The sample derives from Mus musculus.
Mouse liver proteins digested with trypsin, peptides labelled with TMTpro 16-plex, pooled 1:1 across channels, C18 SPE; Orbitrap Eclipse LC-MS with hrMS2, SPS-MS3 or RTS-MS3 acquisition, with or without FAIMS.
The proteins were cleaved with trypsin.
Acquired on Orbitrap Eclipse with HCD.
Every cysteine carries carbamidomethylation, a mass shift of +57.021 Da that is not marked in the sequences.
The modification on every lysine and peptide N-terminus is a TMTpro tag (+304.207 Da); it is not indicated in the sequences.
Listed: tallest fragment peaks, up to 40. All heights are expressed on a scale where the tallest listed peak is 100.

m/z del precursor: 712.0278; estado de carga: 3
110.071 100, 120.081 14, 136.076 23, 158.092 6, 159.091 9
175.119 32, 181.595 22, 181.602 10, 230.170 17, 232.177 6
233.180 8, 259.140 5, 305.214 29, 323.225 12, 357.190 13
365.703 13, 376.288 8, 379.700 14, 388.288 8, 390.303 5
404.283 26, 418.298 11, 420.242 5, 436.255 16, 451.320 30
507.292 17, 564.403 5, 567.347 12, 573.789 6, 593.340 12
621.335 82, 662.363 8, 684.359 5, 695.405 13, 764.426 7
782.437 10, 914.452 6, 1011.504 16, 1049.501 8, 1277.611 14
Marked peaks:
| m/z | ion |
|---|---|
| 175.119 | y1 |
| 662.363 | y5 |
| 1049.501 | y9 |
| 1277.611 | y11 |
| 436.255 | b1 |
| 507.292 | b2 |
| 621.335 | b3 |
| 379.700 | b4^2 |
| 158.092 | y1-17 |
| 259.140 | y2-17 |
| 593.340 | a3 |
| 110.071 | H immonium |
| 159.091 | W immonium |
| 305.214 | intact tag |
Likeliest peptide: MANHVLDNSGEWSLTR
Posterior probability: 99%
Also possible: -
PTMs: only the fixed ones | Theoretical neutral mass: 2133.0598 Da | Protein match: Dephospho-CoA kinase domain-containing protein (Dcakd, Q8BHC4) | Organism: Mus musculus | Residues the ladder does not order: L6-D7, N8-E11, W12-T15